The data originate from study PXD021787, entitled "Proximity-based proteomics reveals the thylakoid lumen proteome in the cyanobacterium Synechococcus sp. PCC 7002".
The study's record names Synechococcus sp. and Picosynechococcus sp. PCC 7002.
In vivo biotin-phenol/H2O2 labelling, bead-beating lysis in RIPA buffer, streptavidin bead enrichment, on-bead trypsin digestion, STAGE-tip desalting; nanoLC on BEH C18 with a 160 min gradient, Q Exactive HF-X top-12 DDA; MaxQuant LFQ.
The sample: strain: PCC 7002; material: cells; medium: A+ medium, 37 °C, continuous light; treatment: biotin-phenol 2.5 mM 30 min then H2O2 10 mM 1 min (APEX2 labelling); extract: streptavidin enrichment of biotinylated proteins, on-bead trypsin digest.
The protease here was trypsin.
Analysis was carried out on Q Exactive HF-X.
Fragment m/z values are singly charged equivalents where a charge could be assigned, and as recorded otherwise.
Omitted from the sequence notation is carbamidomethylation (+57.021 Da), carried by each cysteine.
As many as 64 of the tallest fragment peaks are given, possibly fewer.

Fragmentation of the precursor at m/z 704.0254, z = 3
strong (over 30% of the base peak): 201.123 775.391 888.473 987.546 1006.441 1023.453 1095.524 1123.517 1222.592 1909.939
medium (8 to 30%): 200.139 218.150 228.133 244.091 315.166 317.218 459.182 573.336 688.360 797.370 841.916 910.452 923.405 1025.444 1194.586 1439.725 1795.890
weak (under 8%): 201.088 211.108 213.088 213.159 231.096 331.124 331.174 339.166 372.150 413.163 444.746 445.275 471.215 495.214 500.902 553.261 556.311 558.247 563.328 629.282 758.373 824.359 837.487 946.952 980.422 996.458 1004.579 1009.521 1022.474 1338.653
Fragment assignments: [(218.15, "y2 +AK"), (317.22, "y3 +V"), (445.28, "y4 +Q"), (573.34, "y5 +Q"), (688.36, "y6 +D"), (775.39, "y7 +S"), (888.47, "y8 +L"), (444.75, "y8²⁺"), (987.55, "y9 +V"), (1439.73, "y13"), (841.92, "y15²⁺ +NE"), (1795.89, "y16 +L"), (1909.94, "y17 +N"), (201.12, "b2 +TV"), (315.17, "b3 +N"), (923.41, "b8"), (1123.52, "b10 +TV"), (1222.59, "b11 +V"), (200.14, "y2-H2O"), (556.31, "y5-NH3"), (758.37, "y7-NH3"), (946.95, "y17-NH3²⁺"), (1006.44, "b9-H2O"), (1095.52, "a10"), (213.09, "internal-ET-H2O"), (213.16, "internal-VL"), (228.13, "internal-NL"), (231.10, "internal-ET"), (244.09, "internal-NE"), (331.12, "internal-SDQ"), (372.15, "internal-DQQ"), (459.18, "internal-SDQQ")]
Top hit: TVNLNETETVVLSDQQVAK + a sodium ion in place of a proton (+21.982 Da) (site open)
Probability: 0.90
Source protein: Photosystem II extrinsic protein V (psbV, Q55210) | Position in protein: 43-61